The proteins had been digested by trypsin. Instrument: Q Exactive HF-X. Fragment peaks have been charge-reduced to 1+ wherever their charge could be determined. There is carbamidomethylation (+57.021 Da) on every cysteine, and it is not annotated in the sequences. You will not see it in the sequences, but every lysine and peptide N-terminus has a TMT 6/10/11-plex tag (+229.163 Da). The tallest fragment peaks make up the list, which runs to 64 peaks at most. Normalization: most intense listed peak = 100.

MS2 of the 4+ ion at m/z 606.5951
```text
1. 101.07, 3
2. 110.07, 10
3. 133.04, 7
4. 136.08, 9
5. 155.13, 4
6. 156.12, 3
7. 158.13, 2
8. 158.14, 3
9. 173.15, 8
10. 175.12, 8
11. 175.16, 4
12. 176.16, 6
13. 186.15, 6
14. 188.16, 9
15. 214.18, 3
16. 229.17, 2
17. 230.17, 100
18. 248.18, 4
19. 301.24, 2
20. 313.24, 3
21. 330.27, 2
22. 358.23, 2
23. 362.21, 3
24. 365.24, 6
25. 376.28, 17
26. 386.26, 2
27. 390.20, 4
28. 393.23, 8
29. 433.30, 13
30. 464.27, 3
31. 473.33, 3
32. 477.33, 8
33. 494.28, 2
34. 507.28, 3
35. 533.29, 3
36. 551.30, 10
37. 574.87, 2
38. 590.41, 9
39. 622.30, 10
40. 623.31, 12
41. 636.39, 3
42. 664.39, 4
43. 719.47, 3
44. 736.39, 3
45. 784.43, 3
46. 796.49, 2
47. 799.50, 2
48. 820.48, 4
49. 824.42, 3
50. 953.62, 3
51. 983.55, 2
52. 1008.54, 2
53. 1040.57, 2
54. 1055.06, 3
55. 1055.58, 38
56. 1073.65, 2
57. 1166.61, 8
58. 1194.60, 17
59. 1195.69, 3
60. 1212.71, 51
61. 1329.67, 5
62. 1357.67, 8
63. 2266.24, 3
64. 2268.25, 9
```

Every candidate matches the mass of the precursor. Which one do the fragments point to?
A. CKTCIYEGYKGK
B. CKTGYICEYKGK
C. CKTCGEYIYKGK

Chosen: C (CKTCGEYIYKGK). Matched b and y ions stand at 5 for A, 4 for B and 7 for C.

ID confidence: very high, 99%
Ions assigned:
230.17 tag ion
1194.60 b6+
376.28 y1+
433.30 y2+
136.08 imm(Y)
1166.61 a6+
1357.67 b7+
133.04 imm(C(cam))
1329.67 a7+
390.20 b1+
362.21 a1+
953.62 y4+
719.47 a2+
1008.54 b4+